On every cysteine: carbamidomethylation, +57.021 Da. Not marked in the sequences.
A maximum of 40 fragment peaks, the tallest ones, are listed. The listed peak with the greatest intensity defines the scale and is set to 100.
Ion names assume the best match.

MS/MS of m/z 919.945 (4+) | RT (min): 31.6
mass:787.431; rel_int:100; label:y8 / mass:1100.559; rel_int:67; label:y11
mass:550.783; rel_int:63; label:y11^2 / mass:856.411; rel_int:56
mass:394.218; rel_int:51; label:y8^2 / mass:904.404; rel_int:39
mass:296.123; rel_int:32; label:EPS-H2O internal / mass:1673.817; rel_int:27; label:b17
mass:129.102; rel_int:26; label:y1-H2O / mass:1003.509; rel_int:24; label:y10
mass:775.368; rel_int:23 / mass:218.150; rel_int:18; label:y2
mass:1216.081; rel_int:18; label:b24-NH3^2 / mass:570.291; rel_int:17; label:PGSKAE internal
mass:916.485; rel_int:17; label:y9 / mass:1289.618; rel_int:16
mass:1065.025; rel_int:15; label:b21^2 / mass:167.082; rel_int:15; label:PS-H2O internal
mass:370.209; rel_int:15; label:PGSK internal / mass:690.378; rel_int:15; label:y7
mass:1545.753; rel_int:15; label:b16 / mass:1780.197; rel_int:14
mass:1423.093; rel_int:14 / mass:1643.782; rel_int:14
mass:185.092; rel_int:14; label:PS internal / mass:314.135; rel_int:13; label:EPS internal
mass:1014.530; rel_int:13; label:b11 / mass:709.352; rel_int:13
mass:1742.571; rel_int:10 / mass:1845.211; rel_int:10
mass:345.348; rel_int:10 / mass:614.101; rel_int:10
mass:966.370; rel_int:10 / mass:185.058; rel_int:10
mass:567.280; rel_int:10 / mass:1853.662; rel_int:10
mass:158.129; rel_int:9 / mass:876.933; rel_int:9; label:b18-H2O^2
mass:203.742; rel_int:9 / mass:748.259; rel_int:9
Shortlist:
#1 AAASQGAEKTVSEVSEQPKETSMTEPSEPGSKAEAK	0.90
PTMs: none; Chemical formula: C151H250N42O62S; Explained intensity: 66%; Cleavages seen: 10 of 35; Taxon: Homo sapiens; Neutral mass: 3675.751 Da

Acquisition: This sample is of Homo sapiens origin. Sample conditions: clinical group: histologically normal; time: fetal; material: ovary; extract: basic reversed-phase peptide fractionation; method: basic reversed-phase fractionation, LTQ Orbitrap Elite; fraction: 12. Proteolysis was carried out with trypsin. Precursor fragmentation: HCD.